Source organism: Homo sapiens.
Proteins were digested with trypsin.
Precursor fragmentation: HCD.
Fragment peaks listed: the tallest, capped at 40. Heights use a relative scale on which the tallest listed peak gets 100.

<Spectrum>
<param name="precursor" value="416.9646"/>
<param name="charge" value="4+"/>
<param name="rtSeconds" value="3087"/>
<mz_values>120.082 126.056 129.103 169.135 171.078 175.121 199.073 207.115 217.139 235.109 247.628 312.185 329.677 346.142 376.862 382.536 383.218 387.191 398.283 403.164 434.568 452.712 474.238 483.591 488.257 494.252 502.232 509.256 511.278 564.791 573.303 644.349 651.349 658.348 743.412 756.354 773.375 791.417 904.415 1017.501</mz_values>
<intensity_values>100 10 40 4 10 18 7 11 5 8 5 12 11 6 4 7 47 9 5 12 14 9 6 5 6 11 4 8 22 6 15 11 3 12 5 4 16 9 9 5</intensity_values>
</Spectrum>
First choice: ESFGVKLMDFQAHR
Confidence: 0.99
Molecular formula: C74H113N21O21S | Mass error: +9.1 ppm | Explained intensity: 78% | Bond coverage: 10 of 13 | Source protein: Rho GTPase-activating protein 17 (ARHGAP17, Q68EM7) | Protein positions: 496-509 | Residues the ladder does not order: E1-S2, G4-V5, A12-H13
Identified fragments: 175.121 (y1 +R) | 383.218 (y3 +AH) | 511.278 (y4 +Q) | 658.348 (y5 +F) | 329.677 (y5^2+) | 773.375 (y6 +D) | 387.191 (y6^2+) | 904.415 (y7 +M) | 452.712 (y7^2+) | 1017.501 (y8 +L) | 509.256 (y8^2+) | 573.303 (y9^2+ +K) | 382.536 (y9^3+) | 651.349 (y11^2+ +GV) | 434.568 (y11^3+) | 483.591 (y12^3+ +F) | 494.252 (y4-17) | 247.628 (y4-17^2+) | 756.354 (y6-17) | 564.791 (y9-17^2+) | 199.073 (b2-18) | 346.142 (b3-18) | 403.164 (b4-18) | 502.232 (b5-18) | 743.412 (b7-18) | 207.115 (int(SF-28)) | 235.109 (int(SF)) | 398.283 (int(GVKL)) | 488.257 (int(KLMD)) | 120.082 (imm(F))